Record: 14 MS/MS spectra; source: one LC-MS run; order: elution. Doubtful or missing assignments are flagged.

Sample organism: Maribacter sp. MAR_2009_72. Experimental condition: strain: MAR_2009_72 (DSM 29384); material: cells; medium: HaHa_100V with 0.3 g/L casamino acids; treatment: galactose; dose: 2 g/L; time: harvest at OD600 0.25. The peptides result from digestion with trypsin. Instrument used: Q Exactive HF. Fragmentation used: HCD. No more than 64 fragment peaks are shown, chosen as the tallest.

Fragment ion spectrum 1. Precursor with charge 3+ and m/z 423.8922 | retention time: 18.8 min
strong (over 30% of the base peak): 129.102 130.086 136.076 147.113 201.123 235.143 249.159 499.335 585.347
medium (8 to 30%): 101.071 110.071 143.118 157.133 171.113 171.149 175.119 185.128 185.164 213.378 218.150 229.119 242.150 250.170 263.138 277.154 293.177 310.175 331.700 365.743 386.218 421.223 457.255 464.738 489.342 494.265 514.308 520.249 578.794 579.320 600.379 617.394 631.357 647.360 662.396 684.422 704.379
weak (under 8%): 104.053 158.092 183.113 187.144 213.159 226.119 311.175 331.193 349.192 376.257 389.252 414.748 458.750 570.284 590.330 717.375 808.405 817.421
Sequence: IVESHNGAIMAK (high)
Monoisotopic mass: 1268.6547 Da; Share of listed intensity explained: 34%; Bond coverage: 10 of 11; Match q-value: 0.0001
Peak annotations: 104.053 [Imm-M], 110.071 [Imm-H], 129.102 [y1-H2O], 130.086 [y1-NH3], 147.113 [y1], 185.164 [a2], 201.123 [y2-NH3], 213.159 [b2], 218.150 [y2], 242.150 [int GAI], 349.192 [y3], 421.223 [y8++], 464.738 [y9++], 520.249 [y10-H2O++], 570.284 [y11-NH3++], 578.794 [y11++], 590.330 [y6], 704.379 [y7], 808.405 [b8]

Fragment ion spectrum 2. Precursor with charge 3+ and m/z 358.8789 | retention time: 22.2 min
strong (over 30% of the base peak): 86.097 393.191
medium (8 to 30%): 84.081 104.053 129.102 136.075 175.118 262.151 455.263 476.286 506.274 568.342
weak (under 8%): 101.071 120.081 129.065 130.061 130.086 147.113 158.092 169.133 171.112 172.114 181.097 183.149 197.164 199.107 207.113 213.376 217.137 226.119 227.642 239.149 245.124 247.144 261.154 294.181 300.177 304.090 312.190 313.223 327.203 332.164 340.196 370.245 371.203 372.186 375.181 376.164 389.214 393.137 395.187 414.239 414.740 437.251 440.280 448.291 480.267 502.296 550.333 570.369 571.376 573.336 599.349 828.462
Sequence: GAKPTIIMSR selected as M+1 (fairly high)
Monoisotopic mass: 1072.6063 Da; Share of listed intensity explained: 65%; Bond coverage: 6 of 9
Peak annotations: 84.081 [Imm-K-NH3], 86.097 [Imm-L/I], 101.071 [a2], 104.053 [Imm-M], 120.081 [b3-H2O++], 129.065 [b2], 158.092 [y1-NH3], 171.112 [int PT-CO], 175.118 [y1], 181.097 [int PT-H2O], 199.107 [int PT], 239.149 [b3-H2O], 245.124 [y2-NH3], 262.151 [y2], 294.181 [int PTI-H2O], 312.190 [int PTI], 327.203 [int KPT], 332.164 [int IMS], 375.181 [y3-H2O], 376.164 [y3-NH3], 393.191 [y3], 437.251 [b5-H2O], 455.263 [b5], 506.274 [y4], 550.333 [b6-H2O], 568.342 [b6]
Further peaks fit a co-eluting peptide: KLAYPIQNK/3 at m/z 358.88, with 147.113 [y1], 261.154 [y2], 313.223 [b3], 389.214 [y3], 476.286 [b4], 502.296 [y4], 573.336 [b5], 599.349 [y5]

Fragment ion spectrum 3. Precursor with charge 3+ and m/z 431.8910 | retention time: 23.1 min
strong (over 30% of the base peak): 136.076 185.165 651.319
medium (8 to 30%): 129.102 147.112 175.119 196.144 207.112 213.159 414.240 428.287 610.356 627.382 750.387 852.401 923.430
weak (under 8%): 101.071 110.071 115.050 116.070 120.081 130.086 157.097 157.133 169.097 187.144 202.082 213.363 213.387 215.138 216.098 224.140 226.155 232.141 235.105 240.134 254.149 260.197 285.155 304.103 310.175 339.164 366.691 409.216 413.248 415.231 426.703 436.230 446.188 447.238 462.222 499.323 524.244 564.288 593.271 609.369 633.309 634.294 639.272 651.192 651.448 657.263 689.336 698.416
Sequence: VGTLAYNQHYK (high)
Monoisotopic mass: 1292.6513 Da; Share of listed intensity explained: 24%; Bond coverage: 7 of 10; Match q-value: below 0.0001
Peak annotations: 101.071 [Imm-Q], 110.071 [Imm-H], 129.102 [a2], 130.086 [y1-NH3], 136.076 [Imm-Y], 147.112 [y1], 157.097 [b2], 240.134 [b3-H2O], 310.175 [y2], 426.703 [y6++], 447.238 [y3], 462.222 [y7++], 689.336 [y5], 852.401 [y6], 923.430 [y7]
Further peaks fit a co-eluting peptide: YAQAPALK/2 at m/z 431.25, with 235.105 [b2], 260.197 [y2], 428.287 [y4], 499.323 [y5], 627.382 [y6], 698.416 [y7]

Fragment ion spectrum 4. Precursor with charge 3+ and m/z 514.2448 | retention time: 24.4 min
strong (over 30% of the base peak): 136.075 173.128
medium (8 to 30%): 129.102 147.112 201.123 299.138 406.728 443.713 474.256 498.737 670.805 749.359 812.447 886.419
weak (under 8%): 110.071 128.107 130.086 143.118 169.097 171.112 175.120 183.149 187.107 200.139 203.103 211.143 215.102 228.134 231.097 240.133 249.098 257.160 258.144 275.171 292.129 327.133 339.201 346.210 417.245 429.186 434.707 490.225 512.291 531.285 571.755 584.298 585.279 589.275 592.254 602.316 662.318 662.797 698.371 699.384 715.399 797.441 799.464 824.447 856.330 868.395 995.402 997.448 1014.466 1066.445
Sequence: SLYYQHSMNAAQK (high)
Monoisotopic mass: 1539.7140 Da; Share of listed intensity explained: 67%; Bond coverage: 9 of 12; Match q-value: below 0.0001
Peak annotations: 110.071 [Imm-H], 129.102 [y1-H2O], 130.086 [y1-NH3], 136.075 [Imm-Y], 147.112 [y1], 173.128 [a2], 201.123 [b2], 257.160 [y2-H2O], 258.144 [y2-NH3], 275.171 [y2], 292.129 [int YQ], 299.138 [int YY-CO], 327.133 [int YY], 346.210 [y3], 417.245 [y4], 429.186 [int YQH], 434.707 [y8-H2O++], 443.713 [y8++], 498.737 [y9-H2O++], 531.285 [y5], 589.275 [y10++], 592.254 [int YYQH], 670.805 [y11++], 749.359 [y7], 886.419 [y8], 997.448 [y9-NH3]

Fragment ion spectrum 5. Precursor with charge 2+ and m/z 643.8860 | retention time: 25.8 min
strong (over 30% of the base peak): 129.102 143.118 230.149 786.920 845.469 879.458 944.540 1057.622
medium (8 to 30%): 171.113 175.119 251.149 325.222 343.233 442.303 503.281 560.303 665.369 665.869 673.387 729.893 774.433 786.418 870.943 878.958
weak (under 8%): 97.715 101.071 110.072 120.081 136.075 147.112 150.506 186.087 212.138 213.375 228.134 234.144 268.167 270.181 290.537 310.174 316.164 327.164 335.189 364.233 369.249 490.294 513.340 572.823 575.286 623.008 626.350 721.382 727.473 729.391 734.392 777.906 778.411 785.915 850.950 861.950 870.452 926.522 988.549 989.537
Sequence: TKIVATLGPATSK (high)
Monoisotopic mass: 1285.7606 Da; Share of listed intensity explained: 44%; Bond coverage: 10 of 12; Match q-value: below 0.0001
Peak annotations: 129.102 [y1-H2O], 147.112 [y1], 212.138 [b2-H2O], 230.149 [b2], 234.144 [y2], 268.167 [int LGP], 325.222 [b3-H2O], 327.164 [int GPAT], 335.189 [y3], 343.233 [b3], 442.303 [b4], 503.281 [y5], 513.340 [b5], 560.303 [y6], 673.387 [y7], 727.473 [b7], 774.433 [y8], 845.469 [y9], 926.522 [y10-H2O], 944.540 [y10], 1057.622 [y11]

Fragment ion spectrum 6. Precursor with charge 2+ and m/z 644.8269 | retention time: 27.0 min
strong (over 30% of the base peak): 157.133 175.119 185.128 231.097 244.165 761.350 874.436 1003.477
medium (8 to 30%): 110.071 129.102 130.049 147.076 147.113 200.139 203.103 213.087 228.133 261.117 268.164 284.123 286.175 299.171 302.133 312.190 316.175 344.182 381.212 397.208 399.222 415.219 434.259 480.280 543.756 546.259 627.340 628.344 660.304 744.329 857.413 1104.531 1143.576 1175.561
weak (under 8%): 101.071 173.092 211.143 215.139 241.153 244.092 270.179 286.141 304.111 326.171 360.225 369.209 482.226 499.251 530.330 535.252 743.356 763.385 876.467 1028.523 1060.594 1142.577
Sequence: LATELTNRENQ (medium); alternatively IATELTNRENQ (very low)
Leucine and isoleucine cannot be told apart here.
Peak annotations (top candidate): 101.071 [Imm-Q], 130.049 [y1-NH3], 147.076 [y1], 157.133 [a2], 173.092 [int AT], 185.128 [b2], 203.103 [int TE-CO], 213.087 [int TE-H2O], 215.139 [int LT], 231.097 [int TE], 244.092 [y2-NH3], 261.117 [y2], 268.164 [b3-H2O], 284.123 [int ATE-H2O], 286.175 [b3], 302.133 [int ATE], 326.171 [int TEL-H2O], 344.182 [int TEL], 397.208 [b4-H2O], 415.219 [b4], 543.756 [y9-H2O++], 546.259 [y4], 660.304 [y5], 744.329 [y6-NH3], 761.350 [y6], 857.413 [y7-NH3], 874.436 [y7], 1003.477 [y8], 1104.531 [y9], 1142.577 [b10], 1175.561 [y10]
Further peaks fit a co-eluting peptide: NIAIIAHVDHGK/2 at m/z 644.36, with 147.113 [y1], 228.133 [b2], 299.171 [b3], 763.385 [y7], 876.467 [y8], 1060.594 [y10]

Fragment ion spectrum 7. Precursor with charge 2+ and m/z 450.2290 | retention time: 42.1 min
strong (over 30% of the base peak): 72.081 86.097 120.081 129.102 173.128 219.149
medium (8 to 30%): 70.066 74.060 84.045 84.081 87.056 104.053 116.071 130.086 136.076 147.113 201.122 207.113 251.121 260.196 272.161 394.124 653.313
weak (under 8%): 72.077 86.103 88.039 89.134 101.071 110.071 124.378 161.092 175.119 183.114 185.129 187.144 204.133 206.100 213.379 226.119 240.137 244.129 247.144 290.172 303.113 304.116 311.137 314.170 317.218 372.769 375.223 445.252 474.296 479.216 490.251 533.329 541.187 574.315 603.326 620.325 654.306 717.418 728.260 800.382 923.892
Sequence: VFYDDIK (high)
Monoisotopic mass: 898.4436 Da; Share of listed intensity explained: 64%; Bond coverage: 6 of 6; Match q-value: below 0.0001
Peak annotations: 72.081 [Imm-V], 84.081 [Imm-K-NH3], 86.097 [Imm-L/I], 88.039 [Imm-D], 120.081 [Imm-F], 129.102 [y1-H2O], 130.086 [y1-NH3], 136.076 [Imm-Y], 147.113 [y1], 219.149 [a2], 247.144 [b2], 260.196 [y2], 311.137 [int FY], 375.223 [y3], 394.124 [int YDD], 490.251 [y4], 653.313 [y5], 800.382 [y6]

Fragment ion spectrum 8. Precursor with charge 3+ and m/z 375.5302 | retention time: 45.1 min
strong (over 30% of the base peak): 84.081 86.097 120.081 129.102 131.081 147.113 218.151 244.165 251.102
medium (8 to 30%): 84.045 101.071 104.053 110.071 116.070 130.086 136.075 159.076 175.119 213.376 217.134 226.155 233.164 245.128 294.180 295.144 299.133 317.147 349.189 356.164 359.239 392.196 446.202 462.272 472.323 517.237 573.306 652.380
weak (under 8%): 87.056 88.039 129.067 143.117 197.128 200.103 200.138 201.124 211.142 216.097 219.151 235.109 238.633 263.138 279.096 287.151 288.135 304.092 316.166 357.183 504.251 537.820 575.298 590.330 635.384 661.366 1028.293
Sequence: SAGTFAQLMAK (high)
Monoisotopic mass: 1123.5696 Da; Share of listed intensity explained: 63%; Bond coverage: 9 of 10; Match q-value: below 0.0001
Peak annotations: 84.045 [Imm-Q-NH3], 84.081 [Imm-K-NH3], 86.097 [Imm-L/I], 101.071 [Imm-Q], 104.053 [Imm-M], 120.081 [Imm-F], 129.067 [int AG], 129.102 [y1-H2O], 130.086 [y1-NH3], 131.081 [a2], 147.113 [y1], 159.076 [b2], 200.103 [int AQ], 200.138 [y2-H2O], 201.124 [y2-NH3], 216.097 [b3], 218.151 [y2], 287.151 [y5-NH3++], 299.133 [b4-H2O], 316.166 [int LMA], 317.147 [b4], 349.189 [y3], 446.202 [b5-H2O], 462.272 [y4], 517.237 [b6-H2O], 573.306 [y5-NH3], 590.330 [y5], 661.366 [y6]

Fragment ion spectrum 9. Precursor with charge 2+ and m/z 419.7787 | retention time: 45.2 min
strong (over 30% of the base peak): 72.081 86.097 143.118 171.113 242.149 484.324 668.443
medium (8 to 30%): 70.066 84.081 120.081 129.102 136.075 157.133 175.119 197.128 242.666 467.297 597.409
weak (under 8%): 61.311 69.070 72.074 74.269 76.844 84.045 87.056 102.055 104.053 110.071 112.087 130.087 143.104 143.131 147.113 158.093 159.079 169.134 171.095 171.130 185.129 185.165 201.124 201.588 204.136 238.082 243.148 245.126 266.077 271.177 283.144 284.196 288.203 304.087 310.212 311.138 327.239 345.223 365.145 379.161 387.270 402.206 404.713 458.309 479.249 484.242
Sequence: AVALPVLR (high)
Monoisotopic mass: 837.5436 Da; Share of listed intensity explained: 76%; Bond coverage: 6 of 7; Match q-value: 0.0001
Peak annotations: 70.066 [Imm-P], 72.081 [Imm-V], 86.097 [Imm-L/I], 112.087 [Imm-R-NH3], 143.118 [a2], 157.133 [int AL-CO], 158.093 [y1-NH3], 169.134 [int PV-CO], 171.113 [b2], 175.119 [y1], 185.129 [int AL], 197.128 [int PV], 242.149 [b3], 242.666 [y4++], 271.177 [y2-NH3], 284.196 [int VAL], 288.203 [y2], 310.212 [int LPV], 387.270 [y3], 467.297 [y4-NH3], 484.324 [y4], 597.409 [y5], 668.443 [y6]

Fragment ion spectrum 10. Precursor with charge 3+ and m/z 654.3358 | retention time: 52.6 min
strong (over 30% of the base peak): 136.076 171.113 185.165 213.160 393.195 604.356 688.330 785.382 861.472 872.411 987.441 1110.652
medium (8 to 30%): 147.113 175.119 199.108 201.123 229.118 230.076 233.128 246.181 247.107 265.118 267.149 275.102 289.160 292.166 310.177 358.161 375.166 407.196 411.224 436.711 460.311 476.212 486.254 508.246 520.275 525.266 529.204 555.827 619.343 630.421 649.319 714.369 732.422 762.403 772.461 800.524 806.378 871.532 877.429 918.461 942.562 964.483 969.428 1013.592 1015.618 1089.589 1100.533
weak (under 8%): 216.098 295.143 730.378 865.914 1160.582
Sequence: VLYKDLELDSPYNTYK (high)
Monoisotopic mass: 1959.9830 Da; Share of listed intensity explained: 58%; Bond coverage: 12 of 15; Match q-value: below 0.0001
Peak annotations: 136.076 [Imm-Y], 147.113 [y1], 185.165 [a2], 201.123 [int DL-CO], 213.160 [b2], 216.098 [int NT], 229.118 [int DL], 247.107 [int TY-H2O], 265.118 [int TY], 292.166 [y2-H2O], 310.177 [y2], 358.161 [int DLE], 375.166 [int PYN], 393.195 [y6++], 407.196 [int YKD], 411.224 [y3], 436.711 [y7++], 476.212 [int PYNT], 486.254 [int KDLE], 520.275 [int LYKD], 525.266 [y4], 619.343 [b5], 688.330 [y5], 732.422 [b6], 785.382 [y6], 861.472 [b7], 865.914 [y14-H2O++], 872.411 [y7], 969.428 [y8-H2O], 987.441 [y8], 1089.589 [b9], 1100.533 [y9]
Further peaks fit a co-eluting peptide: TPPAAVQLLEAAK/2 at m/z 654.88, with 199.108 [b2], 772.461 [y7], 942.562 [y9], 1013.592 [y10], 1110.652 [y11]

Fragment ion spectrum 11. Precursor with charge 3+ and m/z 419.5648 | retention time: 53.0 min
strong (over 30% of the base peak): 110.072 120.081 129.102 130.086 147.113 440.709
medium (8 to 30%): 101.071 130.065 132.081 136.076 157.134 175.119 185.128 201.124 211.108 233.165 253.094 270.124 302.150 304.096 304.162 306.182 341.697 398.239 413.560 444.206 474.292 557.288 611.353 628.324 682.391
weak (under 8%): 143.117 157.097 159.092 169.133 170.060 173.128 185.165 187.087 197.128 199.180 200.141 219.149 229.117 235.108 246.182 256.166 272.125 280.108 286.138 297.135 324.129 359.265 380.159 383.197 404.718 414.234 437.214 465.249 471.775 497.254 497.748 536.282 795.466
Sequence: QWFLAHDLVK (high)
Monoisotopic mass: 1255.6713 Da; Share of listed intensity explained: 68%; Bond coverage: 8 of 9; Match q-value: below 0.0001
Peak annotations: 101.071 [a1], 110.072 [Imm-H], 120.081 [Imm-F], 129.102 [y1-H2O], 130.086 [y1-NH3], 147.113 [y1], 157.134 [int LA-CO], 159.092 [Imm-W], 185.128 [int LA], 201.124 [int DL-CO], 229.117 [int DL], 246.182 [y2], 253.094 [int HD], 297.135 [b2-H2O], 306.182 [y5++], 324.129 [int AHD], 341.697 [y6++], 359.265 [y3], 383.197 [b6-H2O++], 398.239 [y7++], 413.560 [p-H2O+++], 437.214 [int LAHD], 440.709 [b7-H2O++], 444.206 [b3-H2O], 465.249 [int HDLV], 471.775 [y8++], 474.292 [y4], 497.254 [b8-H2O++], 497.748 [b8-NH3++], 557.288 [b4-H2O], 611.353 [y5], 628.324 [b5-H2O], 682.391 [y6], 795.466 [y7]

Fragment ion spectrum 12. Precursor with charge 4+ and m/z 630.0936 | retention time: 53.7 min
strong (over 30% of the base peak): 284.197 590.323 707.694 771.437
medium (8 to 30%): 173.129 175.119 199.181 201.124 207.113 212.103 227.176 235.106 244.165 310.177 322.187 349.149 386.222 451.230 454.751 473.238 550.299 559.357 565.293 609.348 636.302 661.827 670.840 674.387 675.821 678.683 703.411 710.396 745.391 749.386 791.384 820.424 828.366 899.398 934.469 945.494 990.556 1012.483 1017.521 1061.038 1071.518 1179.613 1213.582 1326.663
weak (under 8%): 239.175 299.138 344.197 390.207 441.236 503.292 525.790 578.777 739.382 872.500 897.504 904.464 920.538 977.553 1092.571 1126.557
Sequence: AVILSGSPLSVRGDDAAHPDLSAIR (fairly high)
Monoisotopic mass: 2516.3347 Da; Share of listed intensity explained: 35%; Bond coverage: 10 of 24; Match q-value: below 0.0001
Peak annotations: 175.119 [y1], 284.197 [b3], 386.222 [y7++], 454.751 [y8++], 525.790 [y10++], 559.357 [y5], 674.387 [y6], 678.683 [y20+++], 707.694 [y21+++], 745.391 [y22+++], 771.437 [y7], 945.494 [y18++], 1017.521 [y20++], 1061.038 [y21++]
Further peaks fit a co-eluting peptide: AIHEVPPHFTPNIENAIYYYK/4 at m/z 629.82, with 310.177 [y2], 322.187 [b3], 451.230 [b4], 473.238 [y3], 550.299 [b5], 636.302 [y4], 749.386 [y5], 820.424 [y6], 934.469 [y7]

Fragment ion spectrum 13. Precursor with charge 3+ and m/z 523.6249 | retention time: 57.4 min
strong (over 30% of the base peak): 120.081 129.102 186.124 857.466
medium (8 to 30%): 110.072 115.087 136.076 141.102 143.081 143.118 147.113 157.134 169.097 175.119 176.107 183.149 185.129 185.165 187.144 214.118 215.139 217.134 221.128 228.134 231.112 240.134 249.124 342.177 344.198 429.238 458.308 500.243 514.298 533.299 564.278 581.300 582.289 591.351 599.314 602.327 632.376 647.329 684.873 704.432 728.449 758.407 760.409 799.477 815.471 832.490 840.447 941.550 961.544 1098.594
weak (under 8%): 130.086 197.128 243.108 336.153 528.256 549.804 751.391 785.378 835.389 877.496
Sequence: GTVQNVIPLNNMLR (fairly high)
Monoisotopic mass: 1567.8504 Da; Share of listed intensity explained: 25%; Bond coverage: 6 of 13; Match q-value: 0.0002
Peak annotations: 175.119 [y1], 240.134 [b3-H2O], 342.177 [int VQN], 429.238 [y7++], 500.243 [b5], 581.300 [b6-H2O], 582.289 [b6-NH3], 599.314 [b6], 647.329 [y5], 760.409 [y6], 840.447 [y7-NH3], 857.466 [y7]

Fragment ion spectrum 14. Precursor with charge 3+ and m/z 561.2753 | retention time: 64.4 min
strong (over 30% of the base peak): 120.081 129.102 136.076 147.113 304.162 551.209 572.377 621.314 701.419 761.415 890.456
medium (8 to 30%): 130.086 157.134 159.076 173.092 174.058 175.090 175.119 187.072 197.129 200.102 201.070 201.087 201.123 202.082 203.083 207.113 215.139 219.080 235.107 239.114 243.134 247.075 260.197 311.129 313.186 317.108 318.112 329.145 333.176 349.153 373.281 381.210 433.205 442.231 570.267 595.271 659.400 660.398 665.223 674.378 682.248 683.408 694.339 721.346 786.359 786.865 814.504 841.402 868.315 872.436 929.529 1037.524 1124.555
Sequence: YANSDMADLEAQLIK (high)
Monoisotopic mass: 1680.8029 Da; Share of listed intensity explained: 43%; Bond coverage: 11 of 14; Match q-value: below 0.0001
Peak annotations: 129.102 [y1-H2O], 130.086 [y1-NH3], 136.076 [Imm-Y], 147.113 [y1], 207.113 [a2], 235.107 [b2], 260.197 [y2], 313.186 [int AQL], 317.108 [int NSD], 318.112 [int DMA], 329.145 [int EAQ], 349.153 [b3], 373.281 [y3], 442.231 [int LEAQ], 551.209 [b5], 572.377 [y5], 665.223 [b6-NH3], 682.248 [b6], 683.408 [y6-H2O], 701.419 [y6], 814.504 [y7], 841.402 [p++], 868.315 [b8], 929.529 [y8]